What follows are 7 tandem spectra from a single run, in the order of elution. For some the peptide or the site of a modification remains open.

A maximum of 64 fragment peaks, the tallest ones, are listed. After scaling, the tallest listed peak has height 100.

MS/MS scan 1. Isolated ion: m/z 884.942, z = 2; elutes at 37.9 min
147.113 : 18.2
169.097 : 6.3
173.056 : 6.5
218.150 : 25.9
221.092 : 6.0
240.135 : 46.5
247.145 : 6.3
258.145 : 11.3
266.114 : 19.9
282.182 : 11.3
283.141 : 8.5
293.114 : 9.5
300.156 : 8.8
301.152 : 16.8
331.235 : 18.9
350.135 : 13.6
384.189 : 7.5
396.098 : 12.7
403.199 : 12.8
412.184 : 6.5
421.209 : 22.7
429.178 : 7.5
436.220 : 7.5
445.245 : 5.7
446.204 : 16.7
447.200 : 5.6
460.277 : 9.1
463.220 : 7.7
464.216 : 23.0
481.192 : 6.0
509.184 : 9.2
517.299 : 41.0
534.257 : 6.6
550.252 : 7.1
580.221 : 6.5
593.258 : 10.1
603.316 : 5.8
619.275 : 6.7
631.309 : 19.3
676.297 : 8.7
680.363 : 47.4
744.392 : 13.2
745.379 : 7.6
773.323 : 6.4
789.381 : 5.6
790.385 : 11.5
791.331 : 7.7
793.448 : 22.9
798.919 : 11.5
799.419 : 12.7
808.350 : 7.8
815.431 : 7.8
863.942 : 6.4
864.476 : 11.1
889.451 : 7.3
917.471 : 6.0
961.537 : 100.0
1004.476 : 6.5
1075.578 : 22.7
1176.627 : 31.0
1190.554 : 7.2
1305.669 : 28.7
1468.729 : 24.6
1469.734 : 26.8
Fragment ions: 147.113 is y1 | 218.150 is y2 | 331.235 is y3 | 460.277 is y4 | 517.299 is y5 | 680.363 is y6 | 793.448 is y7 | 961.537 is y9 | 1075.578 is y10 | 1176.627 is y11 | 1305.669 is y12 | 1468.729 is y13 | 798.919 is y14²⁺ | 173.056 is b1 | 301.152 is b2 | 464.216 is b3 | 593.258 is b4 | 808.350 is b6 | 283.141 is b2-H2O | 446.204 is b3-H2O | 676.297 is b5-H2O | 436.220 is a3 | 169.097 is int. PA | 221.092 is int. YG | 282.182 is int. PAL | 293.114 is int. YE | 300.156 is int. GEL | 350.135 is int. YGE | 384.189 is int. TNPA | 403.199 is int. KYE-H2O | 421.209 is int. KYE | 445.245 is int. PALY | 463.220 is int. LYGE | 631.309 is int. PALYGE | 799.419 is y14²⁺ iso1 | 1469.734 is y13 iso1
Candidate sequences:
1) (carb)-EKYETNPALYGELAK | 85%
PTMs: carbamylation on the N-terminus | Molecular formula: C79H121N19O27 | Measured neutral mass: 1767.869 Da

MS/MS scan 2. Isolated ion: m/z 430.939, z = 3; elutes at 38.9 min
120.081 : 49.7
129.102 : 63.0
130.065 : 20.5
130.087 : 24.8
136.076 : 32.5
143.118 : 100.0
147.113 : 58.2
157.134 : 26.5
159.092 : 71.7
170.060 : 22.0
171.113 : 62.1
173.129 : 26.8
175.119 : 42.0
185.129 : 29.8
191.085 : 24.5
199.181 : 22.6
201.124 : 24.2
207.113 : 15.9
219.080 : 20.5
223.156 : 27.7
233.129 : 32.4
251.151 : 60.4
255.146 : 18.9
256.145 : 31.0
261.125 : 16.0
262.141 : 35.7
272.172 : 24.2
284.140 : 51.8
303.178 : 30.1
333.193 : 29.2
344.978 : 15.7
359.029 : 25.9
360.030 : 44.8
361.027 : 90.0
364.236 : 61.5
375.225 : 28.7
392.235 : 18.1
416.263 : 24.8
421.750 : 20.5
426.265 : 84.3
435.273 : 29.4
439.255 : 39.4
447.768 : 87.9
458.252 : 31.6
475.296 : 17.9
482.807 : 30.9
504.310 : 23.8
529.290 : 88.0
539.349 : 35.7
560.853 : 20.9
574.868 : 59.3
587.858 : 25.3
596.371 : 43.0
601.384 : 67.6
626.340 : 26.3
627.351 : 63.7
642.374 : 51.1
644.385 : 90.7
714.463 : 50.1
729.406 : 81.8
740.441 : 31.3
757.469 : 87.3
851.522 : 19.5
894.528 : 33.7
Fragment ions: 175.119 is y1 | 303.178 is y3 | 416.263 is y4 | 644.385 is y6 | 757.469 is y7 | 894.528 is y8 | 447.768 is y8²⁺ | 504.310 is y9²⁺ | 560.853 is y10²⁺ | 596.371 is y11²⁺ | 171.113 is b2 | 740.441 is y7-NH3 | 439.255 is y8-NH3²⁺ | 587.858 is y11-NH3²⁺ | 143.118 is a2 | 364.236 is int. LLH | 435.273 is int. ALLH
Candidate sequences:
1) VALLHLGK(carb)LGAR | 75%
2) (carb)-VALLHLGKLGAR | 5%
The peaks do not settle the modification site.
Measured neutral mass: 1289.795 Da

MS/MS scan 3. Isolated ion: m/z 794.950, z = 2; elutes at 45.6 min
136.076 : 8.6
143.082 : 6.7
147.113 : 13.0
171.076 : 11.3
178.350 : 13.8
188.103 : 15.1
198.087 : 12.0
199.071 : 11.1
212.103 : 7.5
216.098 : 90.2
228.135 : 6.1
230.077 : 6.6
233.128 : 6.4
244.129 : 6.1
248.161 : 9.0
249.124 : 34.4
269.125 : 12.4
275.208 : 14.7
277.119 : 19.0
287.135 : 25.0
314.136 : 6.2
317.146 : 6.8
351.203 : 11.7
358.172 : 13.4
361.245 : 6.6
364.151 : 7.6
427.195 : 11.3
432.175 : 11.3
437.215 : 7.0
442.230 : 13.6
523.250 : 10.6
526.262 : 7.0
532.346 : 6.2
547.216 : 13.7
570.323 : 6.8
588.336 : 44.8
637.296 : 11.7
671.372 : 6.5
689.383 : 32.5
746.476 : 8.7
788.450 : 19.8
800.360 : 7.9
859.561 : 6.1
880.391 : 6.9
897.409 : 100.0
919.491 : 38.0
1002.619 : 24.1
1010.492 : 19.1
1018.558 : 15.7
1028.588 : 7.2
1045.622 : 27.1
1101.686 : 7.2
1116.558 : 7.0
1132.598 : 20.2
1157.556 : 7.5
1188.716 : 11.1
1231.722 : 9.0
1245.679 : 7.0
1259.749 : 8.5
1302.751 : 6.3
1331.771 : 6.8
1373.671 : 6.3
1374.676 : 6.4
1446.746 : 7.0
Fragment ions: 147.113 is y1 | 248.161 is y2 | 361.245 is y3 | 532.346 is y4 | 746.476 is y6 | 859.561 is y7 | 1045.622 is y9 | 1231.722 is y11 | 216.098 is b2 | 287.135 is b3 | 358.172 is b4 | 671.372 is b13²⁺ | 198.087 is b2-H2O | 199.071 is b2-NH3 | 269.125 is b3-H2O | 427.195 is b5-H2O | 526.262 is b6-H2O | 188.103 is a2 | 244.129 is int. TAA
Candidate sequences:
1) NTAASVGEITLK(carb)ITK | 90%
PTMs: carbamylation on K12 | Molecular formula: C68H121N19O24 | Measured neutral mass: 1587.885 Da

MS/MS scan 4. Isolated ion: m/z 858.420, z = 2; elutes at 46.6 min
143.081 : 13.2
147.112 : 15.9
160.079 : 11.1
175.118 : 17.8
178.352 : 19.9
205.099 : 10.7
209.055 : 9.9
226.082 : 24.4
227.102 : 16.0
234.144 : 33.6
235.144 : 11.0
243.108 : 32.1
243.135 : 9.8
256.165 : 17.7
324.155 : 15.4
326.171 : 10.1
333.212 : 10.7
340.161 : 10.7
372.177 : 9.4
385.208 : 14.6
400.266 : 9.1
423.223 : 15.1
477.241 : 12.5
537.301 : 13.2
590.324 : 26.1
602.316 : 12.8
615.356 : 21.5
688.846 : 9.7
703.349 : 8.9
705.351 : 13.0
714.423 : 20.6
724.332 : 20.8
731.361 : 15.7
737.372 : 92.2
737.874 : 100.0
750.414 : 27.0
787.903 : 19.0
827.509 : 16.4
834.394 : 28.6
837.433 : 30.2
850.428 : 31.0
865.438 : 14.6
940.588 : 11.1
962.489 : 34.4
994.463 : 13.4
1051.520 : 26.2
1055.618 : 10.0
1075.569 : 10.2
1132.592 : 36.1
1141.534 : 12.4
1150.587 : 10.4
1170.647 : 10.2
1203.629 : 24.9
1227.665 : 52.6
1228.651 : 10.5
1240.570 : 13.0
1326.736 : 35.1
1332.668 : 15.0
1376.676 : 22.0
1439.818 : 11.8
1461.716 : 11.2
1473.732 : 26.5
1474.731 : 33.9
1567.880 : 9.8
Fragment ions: 147.112 is y1 | 234.144 is y2 | 333.212 is y3 | 537.301 is y5 | 750.414 is y8 | 865.438 is y9 | 1051.520 is y10 | 1150.587 is y11 | 1376.676 is y13 | 688.846 is y13²⁺ | 1473.732 is y14 | 737.372 is y14²⁺ | 243.108 is b2 | 340.161 is b3 | 226.082 is b2-NH3 | 324.155 is int. PPE | 326.171 is int. PEV | 423.223 is int. PPEV | 724.332 is int. PPEVWD | 737.874 is y14²⁺ iso1 | 1474.731 is y14 iso1
Candidate sequences:
1) NQPPEVWDGGVGFVSK | 99%
PTMs: none | Molecular formula: C78H114N20O24 | Measured neutral mass: 1714.825 Da

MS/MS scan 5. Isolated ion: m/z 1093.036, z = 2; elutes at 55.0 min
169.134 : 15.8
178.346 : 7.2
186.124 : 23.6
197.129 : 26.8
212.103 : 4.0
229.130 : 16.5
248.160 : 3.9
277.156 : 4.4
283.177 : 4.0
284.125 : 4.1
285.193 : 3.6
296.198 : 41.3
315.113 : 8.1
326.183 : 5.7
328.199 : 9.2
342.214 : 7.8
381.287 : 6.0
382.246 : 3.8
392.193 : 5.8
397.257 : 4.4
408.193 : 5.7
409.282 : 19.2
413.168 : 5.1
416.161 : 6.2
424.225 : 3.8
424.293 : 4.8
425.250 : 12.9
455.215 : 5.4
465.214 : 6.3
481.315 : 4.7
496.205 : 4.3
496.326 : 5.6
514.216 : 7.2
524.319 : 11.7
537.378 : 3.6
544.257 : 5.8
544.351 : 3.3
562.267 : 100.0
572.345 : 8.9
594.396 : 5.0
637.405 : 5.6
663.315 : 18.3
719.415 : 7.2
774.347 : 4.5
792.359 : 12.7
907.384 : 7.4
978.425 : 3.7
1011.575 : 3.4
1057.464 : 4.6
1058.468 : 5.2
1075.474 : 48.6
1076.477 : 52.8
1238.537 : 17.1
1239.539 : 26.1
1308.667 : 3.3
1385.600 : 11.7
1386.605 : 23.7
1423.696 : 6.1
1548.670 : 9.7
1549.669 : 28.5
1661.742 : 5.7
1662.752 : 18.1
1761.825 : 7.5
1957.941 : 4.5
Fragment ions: 248.160 is y2 | 408.193 is y3 | 465.214 is y4 | 562.267 is y5 | 663.315 is y6 | 792.359 is y7 | 907.384 is y8 | 978.425 is y9 | 1075.474 is y10 | 1238.537 is y11 | 1385.600 is y12 | 1548.670 is y13 | 1661.742 is y14 | 229.130 is b2 | 326.183 is b3 | 425.250 is b4 | 524.319 is b5 | 637.405 is b6 | 544.257 is y5-H2O | 774.347 is y7-H2O | 1057.464 is y10-H2O | 212.103 is b2-NH3 | 397.257 is a4 | 496.326 is a5 | 169.134 is int. PV-CO | 197.129 is int. PV | 277.156 is int. LY | 284.125 is int. PAD | 296.198 is int. PVV | 315.113 is int. PGC(cam) | 409.282 is int. PVVL | 413.168 is int. PADE | 416.161 is int. TPGC(cam) | 424.225 is int. LYF | 514.216 is int. PADET | 572.345 is int. PVVLY | 719.415 is int. PVVLYF | 1058.468 is y10-H2O iso1 | 1076.477 is y10 iso1 | 1239.539 is y11 iso1
Candidate sequences:
1) GK(carb)PVVLYFYPADETPGC(cam)TK | 85%
2) (carb)-GKPVVLYFYPADETPGC(cam)TK | 5%
The peaks do not settle the modification site.
PTMs: carbamylation on K2 and carbamidomethylation on C17 | Molecular formula: C100H149N23O30S | Measured neutral mass: 2184.057 Da

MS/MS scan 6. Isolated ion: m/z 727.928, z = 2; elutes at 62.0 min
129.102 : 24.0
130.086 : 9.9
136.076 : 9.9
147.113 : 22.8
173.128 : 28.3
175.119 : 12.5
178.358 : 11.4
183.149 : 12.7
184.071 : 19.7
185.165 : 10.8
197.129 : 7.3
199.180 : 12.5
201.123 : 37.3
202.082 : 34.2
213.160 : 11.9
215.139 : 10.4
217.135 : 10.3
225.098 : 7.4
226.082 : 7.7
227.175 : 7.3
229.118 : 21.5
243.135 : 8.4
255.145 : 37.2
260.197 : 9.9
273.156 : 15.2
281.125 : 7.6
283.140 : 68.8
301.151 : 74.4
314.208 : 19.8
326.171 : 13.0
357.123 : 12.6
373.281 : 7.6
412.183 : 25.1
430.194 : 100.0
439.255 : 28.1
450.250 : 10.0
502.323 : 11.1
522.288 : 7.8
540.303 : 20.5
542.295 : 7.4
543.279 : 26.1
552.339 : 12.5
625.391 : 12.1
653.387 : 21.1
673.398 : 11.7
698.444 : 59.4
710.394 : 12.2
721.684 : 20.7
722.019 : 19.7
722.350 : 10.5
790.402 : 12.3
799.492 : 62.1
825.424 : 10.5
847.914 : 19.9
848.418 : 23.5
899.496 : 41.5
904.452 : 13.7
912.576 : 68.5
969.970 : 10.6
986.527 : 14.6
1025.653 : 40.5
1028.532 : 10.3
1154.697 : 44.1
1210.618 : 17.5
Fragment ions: 147.113 is y1 | 260.197 is y2 | 373.281 is y3 | 502.323 is y4 | 698.444 is y6 | 799.492 is y7 | 912.576 is y8 | 1025.653 is y9 | 1154.697 is y10 | 202.082 is b2 | 301.151 is b3 | 430.194 is b4 | 543.279 is b5 | 129.102 is y1-H2O | 130.086 is y1-NH3 | 184.071 is b2-H2O | 283.140 is b3-H2O | 412.183 is b4-H2O | 273.156 is a3 | 173.128 is int. TV-CO | 197.129 is int. PV | 199.180 is int. II-CO | 201.123 is int. TV | 215.139 is int. IT | 227.175 is int. II | 229.118 is int. VE | 243.135 is int. EI | 326.171 is int. PVE | 439.255 is int. PVEL | 552.339 is int. PVELI
Candidate sequences:
1) (carb)-GTVEIITPVELIK | 80%
Measured neutral mass: 1453.841 Da

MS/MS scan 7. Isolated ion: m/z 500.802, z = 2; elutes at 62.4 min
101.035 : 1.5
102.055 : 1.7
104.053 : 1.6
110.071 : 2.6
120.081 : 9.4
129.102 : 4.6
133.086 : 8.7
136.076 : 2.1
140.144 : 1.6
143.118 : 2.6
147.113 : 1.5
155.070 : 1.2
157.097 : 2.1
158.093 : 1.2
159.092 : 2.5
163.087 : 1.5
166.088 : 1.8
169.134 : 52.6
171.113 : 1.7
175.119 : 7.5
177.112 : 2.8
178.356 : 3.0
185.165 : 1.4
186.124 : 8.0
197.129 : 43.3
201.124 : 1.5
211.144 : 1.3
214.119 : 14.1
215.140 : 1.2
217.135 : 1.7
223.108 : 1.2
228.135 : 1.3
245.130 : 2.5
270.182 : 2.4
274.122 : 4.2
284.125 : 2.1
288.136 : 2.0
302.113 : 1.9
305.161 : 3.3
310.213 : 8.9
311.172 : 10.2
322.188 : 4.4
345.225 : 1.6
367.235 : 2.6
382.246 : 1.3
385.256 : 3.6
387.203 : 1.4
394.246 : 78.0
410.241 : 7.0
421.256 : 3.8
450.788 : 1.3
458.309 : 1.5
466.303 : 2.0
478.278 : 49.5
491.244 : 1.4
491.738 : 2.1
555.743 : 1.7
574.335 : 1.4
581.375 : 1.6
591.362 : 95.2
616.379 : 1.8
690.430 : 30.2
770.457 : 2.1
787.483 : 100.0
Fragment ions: 175.119 is y1 | 322.188 is y2 | 421.256 is y3 | 478.278 is y4 | 591.362 is y5 | 690.430 is y6 | 787.483 is y7 | 394.246 is y7²⁺ | 450.788 is y8²⁺ | 101.035 is b1 | 214.119 is b2 | 311.172 is b3 | 410.241 is b4 | 158.093 is y1-NH3 | 305.161 is y2-NH3 | 574.335 is y5-NH3 | 770.457 is y7-NH3 | 186.124 is a2 | 382.246 is a4 | 129.102 is int. GV-CO | 143.118 is int. LG-CO | 157.097 is int. GV | 169.134 is int. PV-CO | 171.113 is int. LG | 197.129 is int. PV | 211.144 is int. LP | 270.182 is int. VLG | 310.213 is int. LPV | 367.235 is int. PVLG | 466.303 is int. PVLGV | 120.081 is immonium F
Candidate sequences:
1) (carb)-GLPVLGVFR | 90%
PTMs: carbamylation on the N-terminus | Molecular formula: C47H77N13O11 | Measured neutral mass: 999.589 Da

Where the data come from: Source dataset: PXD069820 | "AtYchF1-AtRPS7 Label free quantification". The origin of the sample is Arabidopsis thaliana. Label-free proteomics of Arabidopsis seedlings overexpressing AtYchF1 or AtRPS7 in their respective knockdown mutant backgrounds. Lines expressing interaction-deficient mutant forms are included to assess the functional significance of the YchF1–RPS7 interaction, with Columbia wild type as a control. Sample details: material: whole seedlings; time: 11 days old. Enzymatic digestion was performed using trypsin. The mass spectrometer used was Orbitrap Fusion Lumos, with HCD as the fragmentation method.